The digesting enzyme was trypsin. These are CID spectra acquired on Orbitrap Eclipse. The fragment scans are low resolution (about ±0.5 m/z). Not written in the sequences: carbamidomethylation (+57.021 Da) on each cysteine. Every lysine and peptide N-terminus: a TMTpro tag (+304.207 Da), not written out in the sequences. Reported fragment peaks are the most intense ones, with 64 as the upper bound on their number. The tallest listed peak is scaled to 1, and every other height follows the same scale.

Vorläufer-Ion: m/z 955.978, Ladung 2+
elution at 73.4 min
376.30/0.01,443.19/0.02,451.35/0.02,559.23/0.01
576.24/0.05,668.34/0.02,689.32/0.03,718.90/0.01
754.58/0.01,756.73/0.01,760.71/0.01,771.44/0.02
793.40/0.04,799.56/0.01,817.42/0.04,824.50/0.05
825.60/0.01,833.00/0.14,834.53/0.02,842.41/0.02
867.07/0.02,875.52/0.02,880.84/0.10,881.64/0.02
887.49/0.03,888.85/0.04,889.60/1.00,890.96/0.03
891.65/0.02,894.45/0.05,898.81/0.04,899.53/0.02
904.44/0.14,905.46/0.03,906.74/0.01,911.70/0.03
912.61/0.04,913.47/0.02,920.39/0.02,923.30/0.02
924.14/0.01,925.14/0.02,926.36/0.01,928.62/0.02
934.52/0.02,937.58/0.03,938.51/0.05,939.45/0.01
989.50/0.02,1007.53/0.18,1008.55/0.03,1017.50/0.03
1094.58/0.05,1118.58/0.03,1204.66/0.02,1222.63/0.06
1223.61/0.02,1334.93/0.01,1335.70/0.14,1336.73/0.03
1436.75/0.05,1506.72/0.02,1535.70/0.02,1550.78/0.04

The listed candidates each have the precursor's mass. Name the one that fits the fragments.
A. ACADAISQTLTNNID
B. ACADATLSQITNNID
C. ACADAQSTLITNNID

Result: B, ACADATLSQITNNID.

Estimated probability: 99%
Fragment matches: 576.24 is y5; 689.32 is y6; 793.40 is b5; 817.42 is y7; 887.49 is y8-NH3; 894.45 is b6; 904.44 is y8; 905.46 is y8 iso1; 1007.53 is b7; 1008.55 is b7 iso1; 1017.50 is y9; 1094.58 is b8; 1118.58 is y10; 1222.63 is b9; 1223.61 is b9 iso1; 1335.70 is b10; 1336.73 is b10 iso1; 1436.75 is b11; 1535.70 is y14; 1550.78 is b12